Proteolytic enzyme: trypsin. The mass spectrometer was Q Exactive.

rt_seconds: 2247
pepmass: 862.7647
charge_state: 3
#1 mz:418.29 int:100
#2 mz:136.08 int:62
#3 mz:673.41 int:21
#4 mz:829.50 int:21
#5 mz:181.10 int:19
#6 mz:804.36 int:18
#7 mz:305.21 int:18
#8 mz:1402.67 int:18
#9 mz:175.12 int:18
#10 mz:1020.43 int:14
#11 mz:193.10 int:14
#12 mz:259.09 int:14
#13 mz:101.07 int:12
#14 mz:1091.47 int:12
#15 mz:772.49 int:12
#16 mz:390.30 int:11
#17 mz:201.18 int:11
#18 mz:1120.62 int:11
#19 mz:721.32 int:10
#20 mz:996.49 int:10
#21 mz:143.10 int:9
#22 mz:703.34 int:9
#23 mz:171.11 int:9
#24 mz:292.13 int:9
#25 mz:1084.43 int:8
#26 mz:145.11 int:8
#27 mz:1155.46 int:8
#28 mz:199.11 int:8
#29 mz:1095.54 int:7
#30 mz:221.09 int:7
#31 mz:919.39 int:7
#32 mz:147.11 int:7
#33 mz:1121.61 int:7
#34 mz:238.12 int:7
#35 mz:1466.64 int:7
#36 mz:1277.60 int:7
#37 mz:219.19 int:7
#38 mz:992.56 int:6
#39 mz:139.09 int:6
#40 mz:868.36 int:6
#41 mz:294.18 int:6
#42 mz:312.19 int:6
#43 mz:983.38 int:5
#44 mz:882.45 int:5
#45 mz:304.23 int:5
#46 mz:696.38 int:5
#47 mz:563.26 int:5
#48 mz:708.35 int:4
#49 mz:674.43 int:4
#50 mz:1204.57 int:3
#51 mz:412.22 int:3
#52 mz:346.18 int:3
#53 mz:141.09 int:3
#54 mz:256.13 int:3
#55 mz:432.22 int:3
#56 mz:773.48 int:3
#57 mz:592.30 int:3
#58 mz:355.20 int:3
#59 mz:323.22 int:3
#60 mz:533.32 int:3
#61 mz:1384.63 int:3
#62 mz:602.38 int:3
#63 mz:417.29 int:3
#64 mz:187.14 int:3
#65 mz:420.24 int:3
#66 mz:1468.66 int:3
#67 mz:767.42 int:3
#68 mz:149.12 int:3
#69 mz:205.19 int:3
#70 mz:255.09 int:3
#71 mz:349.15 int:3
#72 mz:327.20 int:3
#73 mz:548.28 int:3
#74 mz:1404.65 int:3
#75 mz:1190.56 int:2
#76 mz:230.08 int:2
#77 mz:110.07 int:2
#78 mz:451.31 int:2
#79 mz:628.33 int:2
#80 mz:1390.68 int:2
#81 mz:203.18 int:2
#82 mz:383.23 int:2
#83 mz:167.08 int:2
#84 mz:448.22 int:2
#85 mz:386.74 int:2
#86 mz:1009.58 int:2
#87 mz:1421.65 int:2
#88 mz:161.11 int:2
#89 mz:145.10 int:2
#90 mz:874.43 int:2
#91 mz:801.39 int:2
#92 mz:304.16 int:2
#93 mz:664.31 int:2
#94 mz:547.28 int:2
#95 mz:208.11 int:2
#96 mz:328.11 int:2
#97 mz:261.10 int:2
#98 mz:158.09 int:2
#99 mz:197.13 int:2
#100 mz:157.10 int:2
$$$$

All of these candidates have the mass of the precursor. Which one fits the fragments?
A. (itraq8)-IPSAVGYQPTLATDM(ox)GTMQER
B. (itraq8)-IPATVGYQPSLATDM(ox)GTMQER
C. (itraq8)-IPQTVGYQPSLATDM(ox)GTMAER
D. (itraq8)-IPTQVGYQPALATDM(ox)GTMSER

Chosen: A ((itraq8)-IPSAVGYQPTLATDM(ox)GTMQER).

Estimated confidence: firm
Fragment ions: 175.12: y1 | 304.16: y2 | 432.22: y3 | 563.26: y4 | 664.31: y5 | 721.32: y6 | 868.36: y7 | 983.38: y8 | 1084.43: y9 | 1155.46: y10 | 1466.64: y13 | 418.29: b1 | 602.38: b3 | 673.41: b4 | 772.49: b5 | 829.50: b6 | 992.56: b7 | 1120.62: b8 | 158.09: y1-NH3 | 804.36: y7-CH4SO | 919.39: y8-CH4SO | 1020.43: y9-CH4SO | 1091.47: y10-CH4SO | 390.30: a1 | 157.10: internal VG | 171.11: internal AV | 181.10: internal PT-H2O | 193.10: internal GY-CO | 199.11: internal PT | 221.09: internal GY | 238.12: internal PSA-H2O | 256.13: internal PSA | 292.13: internal YQ | 294.18: internal PTL-H2O | 312.19: internal PTL | 349.15: internal GYQ | 355.20: internal PSAV | 383.23: internal PTLA | 412.22: internal PSAVG | 448.22: internal VGYQ | 101.07: imm(Q) | 136.08: imm(Y) | 305.21: whole tag